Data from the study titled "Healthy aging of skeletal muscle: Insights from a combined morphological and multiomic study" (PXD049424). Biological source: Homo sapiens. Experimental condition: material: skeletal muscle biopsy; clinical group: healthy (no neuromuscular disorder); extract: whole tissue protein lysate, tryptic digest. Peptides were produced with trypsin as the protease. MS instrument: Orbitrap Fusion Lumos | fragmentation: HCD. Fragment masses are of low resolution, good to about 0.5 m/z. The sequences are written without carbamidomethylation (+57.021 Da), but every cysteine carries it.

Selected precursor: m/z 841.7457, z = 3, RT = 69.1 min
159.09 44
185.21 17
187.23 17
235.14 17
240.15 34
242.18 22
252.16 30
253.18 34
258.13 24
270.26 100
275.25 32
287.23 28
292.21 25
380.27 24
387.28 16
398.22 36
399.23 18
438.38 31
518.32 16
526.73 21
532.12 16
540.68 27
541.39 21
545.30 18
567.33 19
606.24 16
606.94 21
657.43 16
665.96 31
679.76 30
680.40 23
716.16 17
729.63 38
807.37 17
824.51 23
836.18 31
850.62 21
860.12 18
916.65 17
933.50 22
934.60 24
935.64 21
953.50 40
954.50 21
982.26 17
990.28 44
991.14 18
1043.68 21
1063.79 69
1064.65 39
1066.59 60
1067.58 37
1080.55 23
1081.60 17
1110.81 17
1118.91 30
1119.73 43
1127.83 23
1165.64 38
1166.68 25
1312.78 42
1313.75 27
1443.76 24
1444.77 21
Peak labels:
* 275.25 = y2 +KK
* 438.38 = y3 +Y
* 567.33 = y4 +E
* 824.51 = y6 +QE
* 953.50 = y7 +E
* 1066.59 = y8 +L
* 1165.64 = y9 +V
* 1312.78 = y10 +F
* 1443.76 = y11 +M
* 916.65 = y14^2+ +NHH
* 990.28 = y15^2+ +F
* 1063.79 = y16^2+ +F
* 1127.83 = y17^2+ +Q
* 270.26 = b2 +(+27.99)-LQ
* 398.22 = b3 +Q
* 545.30 = b4 +F
* 1080.55 = b8
* 606.24 = b9^2+ +M
* 679.76 = b10^2+ +F
* 729.63 = b11^2+ +V
* 1043.68 = b16^2+
* 258.13 = y2-17
* 807.37 = y6-17
* 252.16 = b2-18
* 253.18 = b2-17
* 380.27 = b3-18
* 242.18 = a2
* 850.62 = b13^2+ or y13-18^2+
* 954.50 = y7 isotope
* 1067.58 = y8 isotope
* 1081.60 = b8 isotope
* 1166.68 = y9 isotope
* 1313.75 = y10 isotope
* 1444.77 = y11 isotope
Shortlist:
1) (+27.99)-LQQFFNHHMFVLEQEEYKK (0.70)
Measured neutral mass: 2522.215 Da